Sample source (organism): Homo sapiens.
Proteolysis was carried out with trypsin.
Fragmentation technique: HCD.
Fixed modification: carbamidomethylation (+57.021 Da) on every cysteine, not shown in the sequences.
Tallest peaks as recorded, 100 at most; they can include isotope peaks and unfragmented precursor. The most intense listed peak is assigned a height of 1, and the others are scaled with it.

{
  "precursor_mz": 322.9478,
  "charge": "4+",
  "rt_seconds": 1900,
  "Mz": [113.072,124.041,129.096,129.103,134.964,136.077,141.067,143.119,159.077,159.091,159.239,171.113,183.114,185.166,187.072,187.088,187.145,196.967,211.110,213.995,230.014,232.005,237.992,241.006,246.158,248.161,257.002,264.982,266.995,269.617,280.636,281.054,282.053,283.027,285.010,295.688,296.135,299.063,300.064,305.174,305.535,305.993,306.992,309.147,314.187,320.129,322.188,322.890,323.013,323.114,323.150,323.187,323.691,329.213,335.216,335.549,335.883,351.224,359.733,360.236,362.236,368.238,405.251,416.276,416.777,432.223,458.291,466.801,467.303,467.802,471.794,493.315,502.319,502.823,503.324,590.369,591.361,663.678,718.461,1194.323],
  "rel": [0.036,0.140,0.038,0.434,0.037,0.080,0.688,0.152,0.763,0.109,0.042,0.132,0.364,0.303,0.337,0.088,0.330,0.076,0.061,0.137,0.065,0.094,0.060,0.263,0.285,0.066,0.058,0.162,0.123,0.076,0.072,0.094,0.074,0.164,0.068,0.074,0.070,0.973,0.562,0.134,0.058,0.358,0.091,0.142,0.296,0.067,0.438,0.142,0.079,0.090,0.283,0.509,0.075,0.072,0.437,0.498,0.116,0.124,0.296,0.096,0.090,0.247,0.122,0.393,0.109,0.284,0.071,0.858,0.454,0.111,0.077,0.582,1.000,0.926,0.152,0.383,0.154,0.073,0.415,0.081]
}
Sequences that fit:
1) GEVATLKSRVTK (firm)
Modified residues: none; Chemical formula: C55H101N17O18; Monoisotopic mass: 1287.7510 Da; Precursor error: +8.5 ppm; Matched intensity: 49%; Bonds covered: 7 of 11; Protein match: Dihydropyrimidinase (DPYS, Q14117); Position in protein: 495-506; Measured neutral mass: 1287.762 Da; Order not fixed by the main ion series: G1-E2, S8-V10, T11-K12
Matched peaks: y1-H2O (129.103), int VA-CO (143.119), a2 (159.077), int VA (171.113), b2 (187.072), y2 (248.161), y5++ (295.688), y9+++ (335.216), y9+++ isotope (335.549), y9+++ 2nd isotope (335.883), y6-NH3++ (351.224), y6++ (359.733), y6++ isotope (360.236), y10+++ (368.238), y7++ (416.276), y7++ isotope (416.777), y8-NH3++ (458.291), y8++ (466.801), y8++ isotope (467.303), y8++ 2nd isotope (467.802), y9-H2O++ (493.315), y9++ (502.319), y9++ isotope (502.823), y9++ 2nd isotope (503.324), y5 (590.369), y6 (718.461)